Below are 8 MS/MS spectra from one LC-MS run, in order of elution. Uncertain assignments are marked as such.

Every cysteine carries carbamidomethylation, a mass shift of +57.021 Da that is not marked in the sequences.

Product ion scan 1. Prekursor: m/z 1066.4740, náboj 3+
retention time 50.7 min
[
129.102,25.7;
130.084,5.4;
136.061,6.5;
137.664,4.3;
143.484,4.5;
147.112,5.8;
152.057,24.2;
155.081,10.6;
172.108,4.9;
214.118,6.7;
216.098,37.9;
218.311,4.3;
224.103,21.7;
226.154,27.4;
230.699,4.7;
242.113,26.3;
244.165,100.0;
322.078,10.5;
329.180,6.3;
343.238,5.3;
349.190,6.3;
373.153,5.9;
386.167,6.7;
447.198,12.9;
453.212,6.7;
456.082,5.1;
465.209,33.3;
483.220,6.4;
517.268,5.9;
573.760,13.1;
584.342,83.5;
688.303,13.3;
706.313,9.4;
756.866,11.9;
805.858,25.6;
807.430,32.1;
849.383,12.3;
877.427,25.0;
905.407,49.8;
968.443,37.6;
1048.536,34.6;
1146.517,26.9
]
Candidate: TNLTSQSSTTNLPGSPGS(ph)PGSPGSPGS(ph)PGSVPK
ID confidence: 55%
Alternative assignments: TNLTSQSSTTNLPGSPGSPGS(ph)PGSPGS(ph)PGSVPK - 20%; TNLTSQSSTTNLPGS(ph)PGSPGSPGSPGS(ph)PGSVPK - 5%
These differ only in where the modification sits.
Observed mass: 3196.400 Da
Peak identities (best match):
y1	147.112
y2	244.165
y3	343.238
y6	584.342
y9	905.407
y9^2+	453.212
y12	1146.517
y12^2+	573.760
b2	216.098
b3	329.180
b5	517.268
y1-H2O	129.102
y1-NH3	130.084
y2-H2O	226.154
y9-H3PO4	807.430
y12-H3PO4	1048.536
y18-H3PO4^2+	805.858
y19-H3PO4^2+	849.383
internal PG	155.081
internal PGS-H2O	224.103
internal PGS	242.113
internal PGS(ph)	322.078
internal PGSPGS	483.220

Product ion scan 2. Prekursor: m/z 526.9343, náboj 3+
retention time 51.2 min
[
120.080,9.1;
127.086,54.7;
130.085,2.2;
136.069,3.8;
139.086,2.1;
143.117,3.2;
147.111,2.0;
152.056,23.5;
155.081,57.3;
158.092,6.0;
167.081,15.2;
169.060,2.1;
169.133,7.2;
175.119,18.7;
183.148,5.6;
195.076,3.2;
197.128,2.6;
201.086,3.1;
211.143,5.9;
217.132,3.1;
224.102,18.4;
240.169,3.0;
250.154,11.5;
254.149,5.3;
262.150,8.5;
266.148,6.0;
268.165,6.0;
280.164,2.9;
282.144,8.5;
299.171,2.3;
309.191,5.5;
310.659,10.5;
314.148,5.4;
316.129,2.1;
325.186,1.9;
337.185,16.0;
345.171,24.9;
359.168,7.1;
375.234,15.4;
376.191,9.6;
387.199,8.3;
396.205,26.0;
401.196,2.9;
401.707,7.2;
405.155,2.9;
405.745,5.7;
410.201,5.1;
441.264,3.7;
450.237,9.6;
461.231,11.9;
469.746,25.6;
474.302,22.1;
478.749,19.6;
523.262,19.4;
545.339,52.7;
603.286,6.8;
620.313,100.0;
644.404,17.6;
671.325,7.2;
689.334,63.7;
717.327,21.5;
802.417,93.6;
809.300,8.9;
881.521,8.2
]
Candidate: QGLAETAS(ph)PVAVSLR
ID confidence: 98%
Alternative assignments: none in contention
Chemical formula: C64H112N19O25P
Observed mass: 1577.781 Da
Peak identities:
y1	175.119
y3	375.234
y4	474.302
y5	545.339
y6	644.404
b3	299.171
y8-H3PO4^2+	405.745
y9-H3PO4	881.521
y9-H3PO4^2+	441.264
b2-NH3	169.060
b3-NH3	282.144
a2	158.092

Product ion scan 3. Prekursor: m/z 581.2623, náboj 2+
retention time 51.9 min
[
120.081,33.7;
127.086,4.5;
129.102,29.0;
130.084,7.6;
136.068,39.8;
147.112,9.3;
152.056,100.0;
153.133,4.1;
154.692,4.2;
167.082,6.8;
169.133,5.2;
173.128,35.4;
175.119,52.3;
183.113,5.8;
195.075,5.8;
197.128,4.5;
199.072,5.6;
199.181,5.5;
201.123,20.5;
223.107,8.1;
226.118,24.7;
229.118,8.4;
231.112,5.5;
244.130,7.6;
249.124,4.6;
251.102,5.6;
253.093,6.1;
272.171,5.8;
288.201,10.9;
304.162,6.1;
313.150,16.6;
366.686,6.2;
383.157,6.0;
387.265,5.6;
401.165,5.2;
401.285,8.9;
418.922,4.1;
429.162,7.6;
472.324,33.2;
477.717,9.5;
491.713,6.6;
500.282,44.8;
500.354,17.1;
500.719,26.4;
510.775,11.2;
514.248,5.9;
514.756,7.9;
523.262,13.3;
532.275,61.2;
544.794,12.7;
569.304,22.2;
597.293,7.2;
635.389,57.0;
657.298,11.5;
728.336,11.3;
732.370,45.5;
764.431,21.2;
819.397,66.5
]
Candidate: S(ph)ETEYALLR
ID confidence: 95%
Alternative assignments: SET(ph)EYALLR - 5%
These differ only in where the modification sits.
Chemical formula: C47H77N12O20P
Observed mass: 1160.510 Da
Peak identities (best match):
y1	175.119
y2	288.201
y3	401.285
y4	472.324
y5	635.389
y6	764.431
b2-H3PO4	199.072
b4-H3PO4	429.162
prec-H3PO4^2+	532.275

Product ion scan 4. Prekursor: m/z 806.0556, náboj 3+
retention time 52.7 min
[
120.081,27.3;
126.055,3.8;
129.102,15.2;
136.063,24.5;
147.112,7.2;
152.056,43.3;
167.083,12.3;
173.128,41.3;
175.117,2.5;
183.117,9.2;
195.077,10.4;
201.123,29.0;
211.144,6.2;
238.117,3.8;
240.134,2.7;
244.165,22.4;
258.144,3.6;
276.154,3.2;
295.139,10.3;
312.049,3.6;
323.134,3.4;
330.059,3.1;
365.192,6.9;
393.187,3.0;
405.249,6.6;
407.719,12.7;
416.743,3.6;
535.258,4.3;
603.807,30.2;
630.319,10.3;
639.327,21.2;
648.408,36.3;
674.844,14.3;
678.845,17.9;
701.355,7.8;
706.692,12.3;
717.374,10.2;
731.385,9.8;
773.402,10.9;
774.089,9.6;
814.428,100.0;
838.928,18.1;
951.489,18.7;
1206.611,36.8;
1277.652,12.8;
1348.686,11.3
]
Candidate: SLFS(ph)PQNTLAAPTGHPPTSGVEK
ID confidence: 98%
Alternative assignments: none in contention
Chemical formula: C103H163N28O37P
Observed mass: 2415.145 Da
Peak identities:
y1	147.112
y2	276.154
y7	717.374
y8	814.428
y8^2+	407.719
y9	951.489
y12	1206.611
y12^2+	603.807
y13	1277.652
y13^2+	639.327
y14	1348.686
y14^2+	674.844
y15^2+	731.385
y17^2+	838.928
b2	201.123
y1-H2O	129.102
y2-H2O	258.144
y13-H2O^2+	630.319
a2	173.128
prec-H3PO4^3+	773.402
internal AAP	240.134
internal PTGH	393.187
imm. F	120.081

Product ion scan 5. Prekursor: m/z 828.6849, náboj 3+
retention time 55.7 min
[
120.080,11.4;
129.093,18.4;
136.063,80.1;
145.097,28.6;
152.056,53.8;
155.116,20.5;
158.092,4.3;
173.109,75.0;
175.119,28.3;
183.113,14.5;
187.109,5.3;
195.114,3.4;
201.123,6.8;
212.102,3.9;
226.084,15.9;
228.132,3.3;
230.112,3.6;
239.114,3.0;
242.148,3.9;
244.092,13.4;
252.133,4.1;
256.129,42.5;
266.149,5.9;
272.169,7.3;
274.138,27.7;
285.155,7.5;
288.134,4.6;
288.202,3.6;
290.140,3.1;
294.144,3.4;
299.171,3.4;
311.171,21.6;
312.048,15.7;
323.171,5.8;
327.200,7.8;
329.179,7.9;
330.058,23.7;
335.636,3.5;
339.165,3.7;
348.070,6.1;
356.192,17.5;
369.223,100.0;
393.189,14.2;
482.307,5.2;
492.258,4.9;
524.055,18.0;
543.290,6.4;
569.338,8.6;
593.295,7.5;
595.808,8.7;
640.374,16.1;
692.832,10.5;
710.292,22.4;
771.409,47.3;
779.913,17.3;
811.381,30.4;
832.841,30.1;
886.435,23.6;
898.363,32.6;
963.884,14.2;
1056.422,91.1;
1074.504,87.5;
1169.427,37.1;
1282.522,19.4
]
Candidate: TATVGGAMMGSTHIY(ph)DMSTVMSR
ID confidence: 99%
Alternative assignments: none in contention
Chemical formula: C98H163N28O37PS4
Observed mass: 2483.033 Da
Peak identities:
y1	175.119
y3	393.189
y4	492.258
y7	811.381
y9	1169.427
y10	1282.522
y11^2+	710.292
y14^2+	832.841
y15^2+	898.363
y16^2+	963.884
y19^2+	1056.422
b3	274.138
y1-NH3	158.092
b3-H2O	256.129
a2	145.097
internal VGGA	285.155
internal ATVG	329.179

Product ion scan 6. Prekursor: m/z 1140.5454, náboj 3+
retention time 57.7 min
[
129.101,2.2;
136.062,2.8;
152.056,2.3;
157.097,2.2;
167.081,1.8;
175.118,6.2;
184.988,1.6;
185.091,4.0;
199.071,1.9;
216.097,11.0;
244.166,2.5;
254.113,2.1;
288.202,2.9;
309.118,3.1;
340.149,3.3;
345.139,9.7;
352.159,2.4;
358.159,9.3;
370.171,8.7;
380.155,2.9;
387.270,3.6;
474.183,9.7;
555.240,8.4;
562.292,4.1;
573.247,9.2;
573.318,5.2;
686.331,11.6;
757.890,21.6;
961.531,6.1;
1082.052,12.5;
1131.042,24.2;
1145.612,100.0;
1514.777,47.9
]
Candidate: SQEEVLPSSTTPS(ph)PGGALSPSGQPSSSATEVVLR
ID confidence: 55%
Alternative assignments: SQEEVLPSSTTPSPGGALS(ph)PSGQPSSSATEVVLR - 35%
These differ only in where the modification sits.
Observed mass: 3418.614 Da
Peak identities (best match):
y1	175.118
y2	288.202
y3	387.270
y9	961.531
y11	1145.612
y15	1514.777
y15^2+	757.890
y23^2+	1131.042
b2	216.097
b3	345.139
b4	474.183
b5	573.247
b6	686.331
y23-H3PO4^2+	1082.052
b2-NH3	199.071
b5-H2O	555.240
internal PS-CO	157.097
internal PS-H2O	167.081
internal PS	185.091
internal EEV-H2O	340.149
internal EEV	358.159
internal PSGQ	370.171

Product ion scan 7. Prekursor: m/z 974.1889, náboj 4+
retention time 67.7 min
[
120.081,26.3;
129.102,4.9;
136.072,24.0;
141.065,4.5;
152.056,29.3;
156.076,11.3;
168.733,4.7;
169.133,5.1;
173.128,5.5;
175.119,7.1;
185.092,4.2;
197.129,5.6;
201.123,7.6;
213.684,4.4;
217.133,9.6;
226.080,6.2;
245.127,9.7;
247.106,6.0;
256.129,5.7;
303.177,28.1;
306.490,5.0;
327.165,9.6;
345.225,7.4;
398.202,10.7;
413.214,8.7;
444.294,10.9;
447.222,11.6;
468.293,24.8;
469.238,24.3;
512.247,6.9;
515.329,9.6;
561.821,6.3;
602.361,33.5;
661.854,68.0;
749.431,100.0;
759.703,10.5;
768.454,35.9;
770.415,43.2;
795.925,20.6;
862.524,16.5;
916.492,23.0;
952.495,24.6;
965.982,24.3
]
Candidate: no confident match
Observed mass: 3892.726 Da

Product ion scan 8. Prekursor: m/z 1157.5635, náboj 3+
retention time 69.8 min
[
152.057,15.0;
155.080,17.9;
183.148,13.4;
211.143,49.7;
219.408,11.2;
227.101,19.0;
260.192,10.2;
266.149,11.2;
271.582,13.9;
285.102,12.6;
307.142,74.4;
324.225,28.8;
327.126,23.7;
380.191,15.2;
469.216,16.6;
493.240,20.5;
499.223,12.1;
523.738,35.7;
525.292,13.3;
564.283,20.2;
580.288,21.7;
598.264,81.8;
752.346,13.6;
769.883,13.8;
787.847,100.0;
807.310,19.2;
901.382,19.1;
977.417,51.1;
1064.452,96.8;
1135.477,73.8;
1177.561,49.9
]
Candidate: M(ox)HLAEPGPQSLPLLLGPEPNDLASGLY(ph)ASVCK
ID confidence: 90%
Alternative assignments: none in contention
Chemical formula: C150H241N38O50PS2
Observed mass: 3469.669 Da
Peak identities:
y2	307.142
y4	493.240
y5	564.283
y6	807.310
y8	977.417
y9	1064.452
y10	1135.477
y14^2+	787.847
b2	285.102
b4	469.216
b5	598.264
b7	752.346
b11	1177.561
b10-H2O^2+	523.738
b11-H2O^2+	580.288
internal PG	155.080
internal LP-CO	183.148
internal LP	211.143
internal EP	227.101
internal LPL	324.225
internal PND	327.126
internal PGPQ	380.191

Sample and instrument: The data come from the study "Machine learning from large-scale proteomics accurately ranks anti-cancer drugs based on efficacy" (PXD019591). The sample derives from Homo sapiens. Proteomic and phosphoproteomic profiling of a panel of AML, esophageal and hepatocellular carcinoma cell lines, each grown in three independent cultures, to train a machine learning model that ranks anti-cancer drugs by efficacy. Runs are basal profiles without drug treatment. The sample: material: cancer cell line. The digestion used trypsin. Mass spectrometer used: Q Exactive Plus.